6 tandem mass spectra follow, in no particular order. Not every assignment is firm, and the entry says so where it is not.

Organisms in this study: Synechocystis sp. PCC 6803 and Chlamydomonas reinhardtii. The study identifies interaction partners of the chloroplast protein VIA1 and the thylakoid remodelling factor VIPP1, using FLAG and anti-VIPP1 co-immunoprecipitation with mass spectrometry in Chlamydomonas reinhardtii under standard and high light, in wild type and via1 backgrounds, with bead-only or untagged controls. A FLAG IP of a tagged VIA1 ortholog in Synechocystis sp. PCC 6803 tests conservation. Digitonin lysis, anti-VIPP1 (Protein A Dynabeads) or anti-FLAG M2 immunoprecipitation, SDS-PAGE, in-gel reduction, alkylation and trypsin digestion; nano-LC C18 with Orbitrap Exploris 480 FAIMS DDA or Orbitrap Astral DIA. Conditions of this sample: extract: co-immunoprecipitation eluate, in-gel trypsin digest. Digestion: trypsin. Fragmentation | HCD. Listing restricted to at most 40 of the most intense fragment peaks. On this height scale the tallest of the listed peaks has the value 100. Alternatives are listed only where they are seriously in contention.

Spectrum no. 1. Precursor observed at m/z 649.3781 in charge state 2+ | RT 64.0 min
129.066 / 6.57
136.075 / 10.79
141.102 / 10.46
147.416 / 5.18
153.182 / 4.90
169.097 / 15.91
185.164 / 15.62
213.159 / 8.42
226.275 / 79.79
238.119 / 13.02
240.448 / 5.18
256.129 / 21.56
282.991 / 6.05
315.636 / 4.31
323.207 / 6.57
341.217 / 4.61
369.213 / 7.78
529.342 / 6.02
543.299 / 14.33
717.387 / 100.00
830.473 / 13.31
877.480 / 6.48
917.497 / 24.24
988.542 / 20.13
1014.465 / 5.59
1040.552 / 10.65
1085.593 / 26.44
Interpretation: VLPASLPSTVSAR (confidence 90%)
Formula: C57H100N16O18 | Error: +1.2 ppm | Order not shown by the fragments: V1-L2, P7-R13
Explained peaks:
int. PA-28 141.102
int. PA 169.097
a2 185.164
b2 213.159
int. PAS-18 238.119
int. PAS 256.129
int. LPAS 369.213
y11^2+ 543.299
y7 717.387
y8 830.473
y9 917.497
y10 988.542
y11 1085.593

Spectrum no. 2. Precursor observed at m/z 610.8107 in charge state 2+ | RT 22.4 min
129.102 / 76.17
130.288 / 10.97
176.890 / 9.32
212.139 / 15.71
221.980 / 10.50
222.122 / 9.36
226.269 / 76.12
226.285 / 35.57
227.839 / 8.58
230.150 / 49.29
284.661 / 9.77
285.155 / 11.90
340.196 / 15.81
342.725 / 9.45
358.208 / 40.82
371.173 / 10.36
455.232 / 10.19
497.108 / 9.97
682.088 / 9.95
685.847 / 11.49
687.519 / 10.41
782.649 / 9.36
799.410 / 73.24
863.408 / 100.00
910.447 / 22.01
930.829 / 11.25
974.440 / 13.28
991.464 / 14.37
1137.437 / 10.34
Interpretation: TKQPC[+57.0215]LQAM[+15.9949]K (confidence 60%); none of these (confidence 40%)
Explained peaks:
y1-18 129.102
b2-18 212.139
b2 230.150
b3-18 340.196
b3 358.208
int. PC[+57.0215]L 371.173
b8-18^2+ 455.232
y7-64 799.410
y7 863.408
b8-17 910.447
y8-17 974.440
y8 991.464

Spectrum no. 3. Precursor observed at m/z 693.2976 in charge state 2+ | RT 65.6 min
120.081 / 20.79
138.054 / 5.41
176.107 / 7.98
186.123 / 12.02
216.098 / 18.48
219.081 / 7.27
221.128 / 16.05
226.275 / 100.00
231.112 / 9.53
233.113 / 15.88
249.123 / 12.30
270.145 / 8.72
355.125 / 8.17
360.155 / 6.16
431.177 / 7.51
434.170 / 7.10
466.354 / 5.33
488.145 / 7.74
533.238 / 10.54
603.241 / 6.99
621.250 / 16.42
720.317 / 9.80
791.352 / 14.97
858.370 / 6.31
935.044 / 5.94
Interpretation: FTEQDVAM[+15.9949]TNVD (confidence 90%)
Formula: C57H88N14O24S | Error: -0.7 ppm | Order not shown by the fragments: F1-T2, E3-D5, M8-N10, V11-D12
Explained peaks:
immonium F 120.081
a2 221.128
b2-18 231.112
y2 233.113
b2 249.123
b3-18 360.155
y4-17 431.177
int. AM[+15.9949]TN 434.170
b5-18 603.241
b5 621.250
b6 720.317
b7 791.352

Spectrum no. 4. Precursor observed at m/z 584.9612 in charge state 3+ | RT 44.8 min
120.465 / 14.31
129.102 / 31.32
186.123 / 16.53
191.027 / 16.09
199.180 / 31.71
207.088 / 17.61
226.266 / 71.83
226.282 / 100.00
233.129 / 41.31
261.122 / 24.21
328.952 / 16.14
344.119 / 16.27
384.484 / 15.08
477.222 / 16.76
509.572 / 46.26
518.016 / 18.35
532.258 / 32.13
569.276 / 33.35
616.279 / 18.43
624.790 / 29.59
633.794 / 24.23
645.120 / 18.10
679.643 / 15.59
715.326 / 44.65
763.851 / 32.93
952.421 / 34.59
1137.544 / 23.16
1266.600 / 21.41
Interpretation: LIPYEGKYEQHYGR (confidence 90%)
Formula: C81H117N21O23 | Error: -0.8 ppm | Order not shown by the fragments: G6-K7, Y8-Q10, H11-R14
Explained peaks:
a2 199.180
y11^3+ 477.222
y12^3+ 509.572
y4 532.258
y9^2+ 569.276
y10-18^2+ 624.790
y10^2+ 633.794
y11^2+ 715.326
y12^2+ 763.851
y7 952.421
y9 1137.544
y10 1266.600

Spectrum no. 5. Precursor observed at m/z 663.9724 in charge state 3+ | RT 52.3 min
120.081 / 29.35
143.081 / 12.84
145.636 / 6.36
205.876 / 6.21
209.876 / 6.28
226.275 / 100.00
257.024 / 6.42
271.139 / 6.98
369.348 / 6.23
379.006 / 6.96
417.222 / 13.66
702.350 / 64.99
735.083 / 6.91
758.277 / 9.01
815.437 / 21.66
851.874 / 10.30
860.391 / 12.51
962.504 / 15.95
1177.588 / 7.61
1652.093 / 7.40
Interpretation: AAQM[+15.9949]EEHSQFLGLDQNR (confidence 90%)
Formula: C82H128N26O30S | Error: -2.8 ppm | Order not shown by the fragments: M4-H7, S8-Q9, G12-D14, Q15-R17
Explained peaks:
immonium F 120.081
b2 143.081
b3 271.139
y3 417.222
y6 702.350
y7 815.437
y14-17^2+ 851.874
y14^2+ 860.391
y8 962.504
y10 1177.588

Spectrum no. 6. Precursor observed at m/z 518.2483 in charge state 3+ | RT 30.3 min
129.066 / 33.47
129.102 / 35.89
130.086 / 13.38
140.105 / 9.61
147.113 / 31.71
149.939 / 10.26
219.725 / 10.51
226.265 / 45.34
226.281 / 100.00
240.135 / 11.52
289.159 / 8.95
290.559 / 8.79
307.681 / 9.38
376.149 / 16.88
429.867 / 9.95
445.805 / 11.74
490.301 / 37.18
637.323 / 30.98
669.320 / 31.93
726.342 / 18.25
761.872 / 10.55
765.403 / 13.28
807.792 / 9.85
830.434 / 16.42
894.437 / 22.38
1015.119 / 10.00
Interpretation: TNDAEKEQM[+15.9949]PFVK (confidence 99%)
Formula: C66H105N17O24S | Error: -0.5 ppm | Order not shown by the fragments: D3-K6, Q8-M9, P10-V12
Explained peaks:
y1-18 129.102
y1-17 130.086
y1 147.113
y4 490.301
y11-64^2+ 637.323
y11^2+ 669.320
y12^2+ 726.342
y6 765.403
y7-64 830.434
y7 894.437